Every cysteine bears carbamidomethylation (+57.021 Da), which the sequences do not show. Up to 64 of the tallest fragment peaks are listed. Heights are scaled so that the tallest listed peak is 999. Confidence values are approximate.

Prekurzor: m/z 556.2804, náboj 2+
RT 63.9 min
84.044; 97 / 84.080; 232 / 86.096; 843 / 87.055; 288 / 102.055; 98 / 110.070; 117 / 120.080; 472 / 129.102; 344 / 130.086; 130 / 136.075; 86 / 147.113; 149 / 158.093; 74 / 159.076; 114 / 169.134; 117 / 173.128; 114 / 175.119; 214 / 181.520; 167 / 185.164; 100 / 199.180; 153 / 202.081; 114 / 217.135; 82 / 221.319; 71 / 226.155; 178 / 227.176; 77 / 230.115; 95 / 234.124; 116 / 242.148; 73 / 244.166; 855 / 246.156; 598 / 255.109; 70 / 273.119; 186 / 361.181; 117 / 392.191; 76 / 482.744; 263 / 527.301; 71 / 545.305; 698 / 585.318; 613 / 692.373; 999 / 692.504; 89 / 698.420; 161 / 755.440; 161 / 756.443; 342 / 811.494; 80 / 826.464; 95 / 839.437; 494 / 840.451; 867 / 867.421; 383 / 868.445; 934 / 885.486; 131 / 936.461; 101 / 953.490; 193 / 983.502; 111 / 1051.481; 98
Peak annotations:
- y_1 +R, 175.12
- y_2 +A, 246.16
- y_3 +D, 361.18
- y_5 +AI, 545.31
- y_6 +F, 692.37
- y_7 +F, 839.44
- y_8 +N, 953.49
- b_2 +AS, 159.08
- b_3 +N, 273.12
- y_1-NH3, 158.09
- y_8-NH3, 936.46
- b_3-H2O, 255.11
- imm(L/I), 86.10
- imm(N), 87.06
- imm(F), 120.08
Leading candidate: ASNFFAIDAR, 99%
Protein: Uncharacterized protein (TGME49_214140, S8EW31)
Residues: 843-852
Protein's organism: Toxoplasma gondii
Order taken from the database: A1-S2, A6-I7

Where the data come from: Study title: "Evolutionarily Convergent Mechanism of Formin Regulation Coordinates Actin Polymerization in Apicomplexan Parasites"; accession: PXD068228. The biological material was derived from Toxoplasma gondii ME49. Protein cleavage by trypsin. Instrument of acquisition: Orbitrap Eclipse.